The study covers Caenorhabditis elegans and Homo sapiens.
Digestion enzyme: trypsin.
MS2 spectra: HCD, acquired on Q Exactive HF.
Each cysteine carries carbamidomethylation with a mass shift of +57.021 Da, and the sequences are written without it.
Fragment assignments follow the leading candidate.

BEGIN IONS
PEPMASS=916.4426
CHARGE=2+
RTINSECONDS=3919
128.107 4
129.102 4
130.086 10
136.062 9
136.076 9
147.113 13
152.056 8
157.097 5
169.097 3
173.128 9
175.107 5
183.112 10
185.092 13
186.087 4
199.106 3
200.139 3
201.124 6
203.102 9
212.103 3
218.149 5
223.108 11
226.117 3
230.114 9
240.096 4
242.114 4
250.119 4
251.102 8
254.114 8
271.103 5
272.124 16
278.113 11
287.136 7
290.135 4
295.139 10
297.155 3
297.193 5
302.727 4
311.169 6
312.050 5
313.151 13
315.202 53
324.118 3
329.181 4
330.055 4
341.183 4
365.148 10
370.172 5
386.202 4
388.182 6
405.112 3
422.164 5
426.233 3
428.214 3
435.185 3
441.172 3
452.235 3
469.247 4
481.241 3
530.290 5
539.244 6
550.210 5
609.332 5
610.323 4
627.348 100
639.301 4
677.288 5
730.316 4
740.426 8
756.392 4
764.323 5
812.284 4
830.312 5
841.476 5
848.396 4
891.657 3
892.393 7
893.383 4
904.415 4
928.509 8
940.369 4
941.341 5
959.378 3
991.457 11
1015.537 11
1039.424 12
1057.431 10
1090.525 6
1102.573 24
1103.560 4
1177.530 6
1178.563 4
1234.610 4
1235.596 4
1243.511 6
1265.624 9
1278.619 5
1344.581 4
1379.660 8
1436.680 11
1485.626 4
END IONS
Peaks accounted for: 147.113 [y1 +K], 218.149 [y2 +A], 315.202 [y3 +P], 530.290 [y5 +SQ], 627.348 [y6 +P], 740.426 [y7 +I], 841.476 [y8 +T], 928.509 [y9 +S], 1015.537 [y10 +S], 1102.573 [y11 +S], 1265.624 [y12 +Y], 1379.660 [y13 +N], 203.102 [b2 +TT], 290.135 [b3 +S], 730.316 [b6 +YNY], 129.102 [y1-18], 130.086 [y1-17], 200.139 [y2-18], 201.124 [y2-17], 297.193 [y3-18], 426.233 [y4-17], 609.332 [y6-18], 610.323 [y6-17], 185.092 [b2-18], 272.124 [b3-18], 435.185 [b4-18], 550.210 [b5-17], 175.107 [a2], 169.097 [internal PA], 223.108 [internal SY-28], 226.117 [internal QP], 250.119 [internal YN-28], 251.102 [internal SY], 278.113 [internal YN], 295.139 [internal PSQ-18], 297.155 [internal QPA], 313.151 [internal PSQ], 365.148 [internal SYN], 481.241 [internal PSQPA], 136.076 [Imm-Y]
Peptide call: TTSYNYSSSTIPSQPAK
Confidence: near certain
Could also be: none found
Chemical formula: C79H122N20O30 | Monoisotopic mass: 1830.8636 Da | Mass error: +3.9 ppm | Share of listed intensity explained: 58% | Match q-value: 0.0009 | Source protein: Zasp-like motif domain-containing protein (pqn-22, H2KZA3) | Order taken from the database: S13-Q14